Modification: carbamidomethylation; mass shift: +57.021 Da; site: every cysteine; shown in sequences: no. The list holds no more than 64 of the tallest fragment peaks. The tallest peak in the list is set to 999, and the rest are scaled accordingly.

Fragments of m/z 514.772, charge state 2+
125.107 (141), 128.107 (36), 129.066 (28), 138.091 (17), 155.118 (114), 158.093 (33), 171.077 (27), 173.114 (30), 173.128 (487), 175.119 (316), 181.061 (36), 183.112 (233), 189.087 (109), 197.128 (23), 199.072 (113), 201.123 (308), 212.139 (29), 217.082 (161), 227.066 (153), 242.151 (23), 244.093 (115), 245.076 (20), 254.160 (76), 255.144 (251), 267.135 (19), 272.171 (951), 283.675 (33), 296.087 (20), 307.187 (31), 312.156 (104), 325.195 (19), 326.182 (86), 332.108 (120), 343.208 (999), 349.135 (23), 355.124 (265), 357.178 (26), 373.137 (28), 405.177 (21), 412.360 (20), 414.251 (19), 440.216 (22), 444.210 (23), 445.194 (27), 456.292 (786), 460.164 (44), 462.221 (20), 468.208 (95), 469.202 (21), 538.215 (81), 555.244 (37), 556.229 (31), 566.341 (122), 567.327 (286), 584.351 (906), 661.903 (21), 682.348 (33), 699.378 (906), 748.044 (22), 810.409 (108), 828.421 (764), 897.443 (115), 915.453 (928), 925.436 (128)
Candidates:
  LSEDQLAPR - 99%
Mods: none; Share of listed intensity explained: 89%; Bonds covered: 8 of 8; Protein's organism: Homo sapiens
Assigned peaks: 158.093 -> y1-NH3+, 173.128 -> a2+, 175.119 -> y1+, 183.112 -> b2-H2O+, 189.087 -> int SE-CO, 199.072 -> int SE-H2O, 201.123 -> b2+, 217.082 -> int SE, 227.066 -> int ED-H2O, 242.151 -> int QL, 244.093 -> int DQ, 245.076 -> int ED, 254.160 -> y2-H2O+, 255.144 -> y2-NH3+, 272.171 -> y2+, 312.156 -> b3-H2O+, 325.195 -> y3-H2O+, 326.182 -> y3-NH3+, 332.108 -> int SED, 343.208 -> y3+, 355.124 -> int EDQ-H2O, 357.178 -> int DQL, 373.137 -> int EDQ, 445.194 -> b4+, 456.292 -> y4+, 460.164 -> int SEDQ, 555.244 -> b5-H2O+, 556.229 -> b5-NH3+, 567.327 -> y5-NH3+, 584.351 -> y5+, 682.348 -> y6-NH3+, 699.378 -> y6+, 810.409 -> y7-H2O+, 828.421 -> y7+, 897.443 -> y8-H2O+, 915.453 -> y8+

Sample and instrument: The sample is from Homo sapiens. Fragmentation method: HCD.